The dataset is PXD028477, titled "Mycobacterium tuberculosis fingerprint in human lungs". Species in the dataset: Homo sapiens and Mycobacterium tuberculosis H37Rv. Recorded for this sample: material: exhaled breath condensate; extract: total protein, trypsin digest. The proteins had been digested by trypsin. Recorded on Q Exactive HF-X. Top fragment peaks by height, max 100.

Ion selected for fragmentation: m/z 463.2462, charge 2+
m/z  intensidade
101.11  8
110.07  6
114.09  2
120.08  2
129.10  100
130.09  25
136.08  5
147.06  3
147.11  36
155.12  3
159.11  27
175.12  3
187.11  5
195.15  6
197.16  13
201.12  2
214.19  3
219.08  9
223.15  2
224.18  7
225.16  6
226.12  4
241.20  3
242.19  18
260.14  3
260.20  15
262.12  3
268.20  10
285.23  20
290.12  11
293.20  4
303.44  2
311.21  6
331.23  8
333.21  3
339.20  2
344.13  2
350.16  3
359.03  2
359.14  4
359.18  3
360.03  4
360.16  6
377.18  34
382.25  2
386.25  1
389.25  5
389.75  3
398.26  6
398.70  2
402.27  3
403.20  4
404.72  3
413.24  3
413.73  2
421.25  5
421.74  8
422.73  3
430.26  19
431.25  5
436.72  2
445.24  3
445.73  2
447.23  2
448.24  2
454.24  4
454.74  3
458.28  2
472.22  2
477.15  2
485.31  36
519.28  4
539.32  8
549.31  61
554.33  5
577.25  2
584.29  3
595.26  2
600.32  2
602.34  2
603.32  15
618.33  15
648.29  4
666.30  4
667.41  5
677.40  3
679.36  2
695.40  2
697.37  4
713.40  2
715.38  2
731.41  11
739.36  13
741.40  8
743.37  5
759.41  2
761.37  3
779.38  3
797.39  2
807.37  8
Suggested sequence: KLC[+47.9847]MAALK
Confidence: 0.85
Next best: none
Monoisotopic mass: 924.4773 Da
Precursor mass error: +0.6 ppm
Intensity explained: 33%
Bonds covered: 6 of 7
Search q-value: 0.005
Residues the ladder does not order: C3-M4
Marked peaks: y1 (147.11), y2 (260.20), y3 (331.23), y4 (402.27), y7 (797.39), b2 (242.19), b5 (595.26), b6 (666.30), b7 (779.38), y1-H2O (129.10), y1-NH3 (130.09), b2-H2O (224.18), b2-NH3 (225.16), b5-H2O (577.25), b6-H2O (648.29), b7-H2O (761.37), a1 (101.11), a2 (214.19), precursor-H2O^2+ (454.24), precursor-NH3^2+ (454.74)